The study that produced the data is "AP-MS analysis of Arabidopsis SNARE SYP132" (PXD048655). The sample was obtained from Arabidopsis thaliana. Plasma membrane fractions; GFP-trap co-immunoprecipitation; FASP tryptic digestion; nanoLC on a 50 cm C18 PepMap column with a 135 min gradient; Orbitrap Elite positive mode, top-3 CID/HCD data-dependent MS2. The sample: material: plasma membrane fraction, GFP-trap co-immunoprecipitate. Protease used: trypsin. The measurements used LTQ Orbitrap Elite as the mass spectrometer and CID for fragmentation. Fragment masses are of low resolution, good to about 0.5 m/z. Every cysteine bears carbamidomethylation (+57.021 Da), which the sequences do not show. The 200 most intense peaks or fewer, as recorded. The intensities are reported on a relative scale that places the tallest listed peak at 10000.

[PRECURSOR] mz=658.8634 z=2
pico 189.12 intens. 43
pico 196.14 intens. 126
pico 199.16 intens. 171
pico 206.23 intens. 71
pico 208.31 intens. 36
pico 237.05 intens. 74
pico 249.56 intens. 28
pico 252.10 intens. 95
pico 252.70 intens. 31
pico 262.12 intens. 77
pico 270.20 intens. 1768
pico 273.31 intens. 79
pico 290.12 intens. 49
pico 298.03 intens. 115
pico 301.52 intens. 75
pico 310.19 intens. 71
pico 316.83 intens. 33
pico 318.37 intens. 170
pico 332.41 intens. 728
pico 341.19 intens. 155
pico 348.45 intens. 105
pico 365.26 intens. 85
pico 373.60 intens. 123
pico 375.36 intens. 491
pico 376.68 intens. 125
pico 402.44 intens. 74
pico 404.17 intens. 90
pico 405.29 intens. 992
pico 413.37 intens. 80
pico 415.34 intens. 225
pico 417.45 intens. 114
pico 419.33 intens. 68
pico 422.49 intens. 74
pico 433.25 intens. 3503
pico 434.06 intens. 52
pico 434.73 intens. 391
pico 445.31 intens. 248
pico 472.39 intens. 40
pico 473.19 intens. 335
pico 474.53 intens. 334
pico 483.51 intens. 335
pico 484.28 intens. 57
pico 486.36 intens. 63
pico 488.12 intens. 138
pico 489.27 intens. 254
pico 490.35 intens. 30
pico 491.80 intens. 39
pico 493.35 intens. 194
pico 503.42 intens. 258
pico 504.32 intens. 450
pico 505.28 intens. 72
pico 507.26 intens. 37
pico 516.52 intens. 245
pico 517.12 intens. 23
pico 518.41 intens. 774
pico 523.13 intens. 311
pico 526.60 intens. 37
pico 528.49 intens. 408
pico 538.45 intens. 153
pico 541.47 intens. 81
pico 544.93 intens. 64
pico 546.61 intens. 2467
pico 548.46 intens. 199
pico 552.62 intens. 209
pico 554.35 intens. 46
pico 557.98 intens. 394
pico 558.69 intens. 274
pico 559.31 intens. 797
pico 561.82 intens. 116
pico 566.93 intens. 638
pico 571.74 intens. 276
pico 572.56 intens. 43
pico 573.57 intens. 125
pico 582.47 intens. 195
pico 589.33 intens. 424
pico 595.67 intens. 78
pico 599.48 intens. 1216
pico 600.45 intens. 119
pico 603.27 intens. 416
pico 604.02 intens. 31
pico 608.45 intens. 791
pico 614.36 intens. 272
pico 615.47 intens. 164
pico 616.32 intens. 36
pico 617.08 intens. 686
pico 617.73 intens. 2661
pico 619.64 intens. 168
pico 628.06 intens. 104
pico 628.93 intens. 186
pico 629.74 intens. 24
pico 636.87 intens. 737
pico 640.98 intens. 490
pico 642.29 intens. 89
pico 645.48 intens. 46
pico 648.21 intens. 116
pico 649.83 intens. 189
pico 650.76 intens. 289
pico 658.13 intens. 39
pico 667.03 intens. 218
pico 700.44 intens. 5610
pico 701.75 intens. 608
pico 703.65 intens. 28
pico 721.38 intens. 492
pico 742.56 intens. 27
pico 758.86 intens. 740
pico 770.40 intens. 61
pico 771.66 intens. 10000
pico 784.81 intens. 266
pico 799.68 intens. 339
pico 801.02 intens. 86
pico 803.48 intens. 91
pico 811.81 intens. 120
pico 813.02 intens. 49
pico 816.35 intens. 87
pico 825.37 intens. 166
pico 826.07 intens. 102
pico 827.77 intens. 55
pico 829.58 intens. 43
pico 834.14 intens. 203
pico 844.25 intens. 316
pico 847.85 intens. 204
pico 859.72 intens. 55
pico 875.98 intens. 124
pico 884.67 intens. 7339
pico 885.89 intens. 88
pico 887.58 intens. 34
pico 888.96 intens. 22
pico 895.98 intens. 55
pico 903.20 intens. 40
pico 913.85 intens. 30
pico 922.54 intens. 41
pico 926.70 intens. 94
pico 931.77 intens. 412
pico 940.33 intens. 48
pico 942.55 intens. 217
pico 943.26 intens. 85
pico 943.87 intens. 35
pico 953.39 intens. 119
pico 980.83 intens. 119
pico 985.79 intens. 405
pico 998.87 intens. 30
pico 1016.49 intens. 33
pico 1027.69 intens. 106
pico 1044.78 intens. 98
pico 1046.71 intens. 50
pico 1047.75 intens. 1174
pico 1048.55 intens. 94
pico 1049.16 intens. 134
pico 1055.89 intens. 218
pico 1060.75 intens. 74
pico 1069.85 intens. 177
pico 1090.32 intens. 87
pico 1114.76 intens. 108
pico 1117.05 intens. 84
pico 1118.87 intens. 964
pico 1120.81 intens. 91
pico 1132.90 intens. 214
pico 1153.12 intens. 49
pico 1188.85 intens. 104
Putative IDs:
1. TPAYIAPEVLSR (very strong, 99%)
Mods: none
Precursor mass error: -1.0 ppm
Bond coverage: 9 of 11
Order not fixed by the main ion series: P7-E8, S11-R12
Assignments: {"375.36": "y3", "474.53": "y4", "700.44": "y6", "771.66": "y7", "884.67": "y8", "1047.75": "y9", "1118.87": "y10", "608.45": "y11++", "270.20": "b3", "433.25": "b4", "546.61": "b5", "617.73": "b6", "942.55": "b9", "1055.89": "b10", "415.34": "b4-H2O", "528.49": "b5-H2O", "599.48": "b6-H2O", "405.29": "a4", "518.41": "a5", "434.06": "b4 13C", "600.45": "b6-H2O 13C", "1048.55": "y9 13C"}